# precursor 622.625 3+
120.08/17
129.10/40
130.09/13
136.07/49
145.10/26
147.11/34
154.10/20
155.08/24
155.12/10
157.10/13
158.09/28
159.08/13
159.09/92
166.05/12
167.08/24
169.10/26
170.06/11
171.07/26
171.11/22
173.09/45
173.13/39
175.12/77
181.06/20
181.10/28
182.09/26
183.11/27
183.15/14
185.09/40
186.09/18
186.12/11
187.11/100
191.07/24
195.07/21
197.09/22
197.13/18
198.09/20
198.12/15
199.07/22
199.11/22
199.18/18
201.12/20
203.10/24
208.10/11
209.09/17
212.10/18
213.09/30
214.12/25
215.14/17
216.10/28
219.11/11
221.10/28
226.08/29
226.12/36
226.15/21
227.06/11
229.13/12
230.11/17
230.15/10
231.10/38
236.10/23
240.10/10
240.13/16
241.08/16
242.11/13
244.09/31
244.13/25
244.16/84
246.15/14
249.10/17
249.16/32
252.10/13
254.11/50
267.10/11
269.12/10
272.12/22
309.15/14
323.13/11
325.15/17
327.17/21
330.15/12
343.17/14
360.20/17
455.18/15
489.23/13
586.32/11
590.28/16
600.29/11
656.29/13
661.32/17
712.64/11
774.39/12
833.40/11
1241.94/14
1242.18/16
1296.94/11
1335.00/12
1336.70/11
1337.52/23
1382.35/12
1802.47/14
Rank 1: MPTQSGSSSAVTAATENAR, 90%
Modified residues: none
Molecular formula: C73H124N24O31S
Calculated monoisotopic mass: 1864.8585 Da
Share of listed intensity explained: 10%
Bonds covered: 8 of 18
Order taken from the database: M1-T3, Q4-V11, T12-A13
Peak identities:
175.12	y1
246.15	y2
360.20	y3
489.23	y4
590.28	y5
661.32	y6
833.40	y8
330.15	b3
158.09	y1-NH3
229.13	y2-NH3
343.17	y3-NH3

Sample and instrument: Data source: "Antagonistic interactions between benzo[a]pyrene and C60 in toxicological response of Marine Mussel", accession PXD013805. The sample comes from Mytilus galloprovincialis. Digestive gland homogenised in RIPA buffer; 100 µg protein digested by FASP with trypsin, STAGE-tip cleanup; nano RSLC separation, positive ESI on Orbitrap Velos Pro, data-dependent top-10 CID, label-free. Recorded for this sample: material: digestive gland. Digestion of the proteins employed trypsin. Measured on LTQ Orbitrap Velos.